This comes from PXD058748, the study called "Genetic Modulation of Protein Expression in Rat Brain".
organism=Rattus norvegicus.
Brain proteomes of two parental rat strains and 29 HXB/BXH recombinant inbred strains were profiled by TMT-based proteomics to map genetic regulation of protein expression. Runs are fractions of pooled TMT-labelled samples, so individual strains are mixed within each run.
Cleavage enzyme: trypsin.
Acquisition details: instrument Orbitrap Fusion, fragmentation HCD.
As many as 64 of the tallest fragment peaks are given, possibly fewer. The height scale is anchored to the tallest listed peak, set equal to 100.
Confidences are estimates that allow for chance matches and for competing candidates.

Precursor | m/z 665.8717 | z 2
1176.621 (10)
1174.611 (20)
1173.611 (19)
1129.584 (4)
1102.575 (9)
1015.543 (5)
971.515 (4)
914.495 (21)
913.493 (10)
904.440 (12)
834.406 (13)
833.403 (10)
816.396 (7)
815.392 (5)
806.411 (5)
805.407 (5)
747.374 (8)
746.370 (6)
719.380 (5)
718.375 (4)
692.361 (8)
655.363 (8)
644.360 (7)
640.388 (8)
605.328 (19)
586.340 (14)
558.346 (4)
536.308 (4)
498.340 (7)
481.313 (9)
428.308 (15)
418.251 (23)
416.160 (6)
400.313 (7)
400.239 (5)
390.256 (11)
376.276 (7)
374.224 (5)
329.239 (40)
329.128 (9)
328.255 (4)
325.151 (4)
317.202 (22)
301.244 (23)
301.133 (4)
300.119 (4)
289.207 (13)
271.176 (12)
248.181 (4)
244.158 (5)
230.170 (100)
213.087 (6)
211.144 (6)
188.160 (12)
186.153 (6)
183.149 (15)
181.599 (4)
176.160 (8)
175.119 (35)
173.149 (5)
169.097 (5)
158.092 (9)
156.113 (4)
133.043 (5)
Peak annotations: 133.043 = C(cam) immonium | 158.092 = y1-NH3 | 175.119 = y1 | 230.170 = intact tag | 271.176 = y2-NH3 | 289.207 = a1 | 317.202 = b1 | 329.128 = internal-PAC[Carbamidomethyl] | 390.256 = a2 | 400.239 = b2-H2O | 416.160 = internal-PAC[Carbamidomethyl]S | 418.251 = b2 | 481.313 = y4-NH3 | 498.340 = y4 | 558.346 = a4 | 586.340 = b4 | 718.375 = a5 | 746.370 = b5 | 805.407 = a6 | 815.392 = b6-H2O | 833.403 = b6 | 913.493 = y8
Possible identities:
1) [TMT6plex]-STPAC[Carbamidomethyl]SPILR (99%)
PTMs: a TMT 6/10/11-plex tag on the N-terminus and carbamidomethylation on C5
Molecular formula: C54[13C]4H100N15[15N]O17S
Calculated mass: 1329.7278 Da
Intensity explained: 45%
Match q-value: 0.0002
Protein's organism: Rattus norvegicus
Residues whose order the peaks leave open: P3-A4, P7-L9